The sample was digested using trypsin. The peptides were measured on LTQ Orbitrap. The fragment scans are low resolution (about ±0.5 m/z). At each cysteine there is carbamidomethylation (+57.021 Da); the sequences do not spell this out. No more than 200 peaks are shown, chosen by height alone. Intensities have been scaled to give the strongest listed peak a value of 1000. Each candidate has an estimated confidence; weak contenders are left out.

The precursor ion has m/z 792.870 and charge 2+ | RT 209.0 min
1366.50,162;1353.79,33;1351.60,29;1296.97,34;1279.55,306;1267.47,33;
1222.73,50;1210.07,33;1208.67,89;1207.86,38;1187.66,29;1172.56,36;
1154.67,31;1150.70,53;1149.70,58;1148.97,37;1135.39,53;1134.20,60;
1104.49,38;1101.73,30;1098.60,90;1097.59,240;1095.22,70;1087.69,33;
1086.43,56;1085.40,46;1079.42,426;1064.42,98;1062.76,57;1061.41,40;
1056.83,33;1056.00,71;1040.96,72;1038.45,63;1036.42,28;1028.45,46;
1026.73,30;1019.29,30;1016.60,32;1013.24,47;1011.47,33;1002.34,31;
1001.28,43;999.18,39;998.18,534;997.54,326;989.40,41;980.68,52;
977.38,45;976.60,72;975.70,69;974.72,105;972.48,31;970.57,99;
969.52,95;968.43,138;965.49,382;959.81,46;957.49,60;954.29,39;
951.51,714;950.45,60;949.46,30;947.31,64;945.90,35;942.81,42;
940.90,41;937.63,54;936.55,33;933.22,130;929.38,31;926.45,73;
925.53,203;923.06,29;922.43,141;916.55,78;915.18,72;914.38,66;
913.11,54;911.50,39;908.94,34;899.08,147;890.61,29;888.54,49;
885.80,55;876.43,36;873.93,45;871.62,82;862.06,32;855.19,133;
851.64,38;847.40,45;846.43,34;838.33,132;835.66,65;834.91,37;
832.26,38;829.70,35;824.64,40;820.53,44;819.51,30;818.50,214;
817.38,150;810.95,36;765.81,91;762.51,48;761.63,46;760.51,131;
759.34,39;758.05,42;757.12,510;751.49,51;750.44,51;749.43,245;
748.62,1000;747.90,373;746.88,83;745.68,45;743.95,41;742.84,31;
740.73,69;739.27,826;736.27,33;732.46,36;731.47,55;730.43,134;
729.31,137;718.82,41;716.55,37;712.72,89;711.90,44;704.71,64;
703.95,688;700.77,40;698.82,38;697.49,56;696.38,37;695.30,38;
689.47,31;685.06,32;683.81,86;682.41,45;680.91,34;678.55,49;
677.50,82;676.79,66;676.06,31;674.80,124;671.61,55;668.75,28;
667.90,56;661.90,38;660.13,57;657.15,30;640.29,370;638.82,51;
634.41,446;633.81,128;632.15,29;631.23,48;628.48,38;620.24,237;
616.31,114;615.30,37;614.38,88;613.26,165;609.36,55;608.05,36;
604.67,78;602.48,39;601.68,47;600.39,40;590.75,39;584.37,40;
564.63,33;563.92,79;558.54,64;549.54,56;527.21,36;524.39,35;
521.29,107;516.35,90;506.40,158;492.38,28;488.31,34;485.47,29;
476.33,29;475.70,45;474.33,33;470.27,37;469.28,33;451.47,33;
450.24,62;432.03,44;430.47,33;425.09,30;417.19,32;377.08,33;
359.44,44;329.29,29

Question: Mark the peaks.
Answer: 450.24 (b4); 506.40 (y5); 521.29 (b5); 616.31 (y6-H2O); 620.24 (b6); 634.41 (y6); 729.31 (y7-H2O); 818.50 (y8); 819.51 (y8 M+1); 838.33 (b8); 951.51 (b9); 965.49 (y9); 1064.42 (y10); 1079.42 (b10); 1208.67 (b11); 1279.55 (b12); 1366.50 (b13)

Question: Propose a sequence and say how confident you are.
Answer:
* FQSSAVM[+15.9949]ALQEASEA	confident, 99%

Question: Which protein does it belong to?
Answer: Histone H3.2 (H3C15, Q71DI3), residues 85 to 99.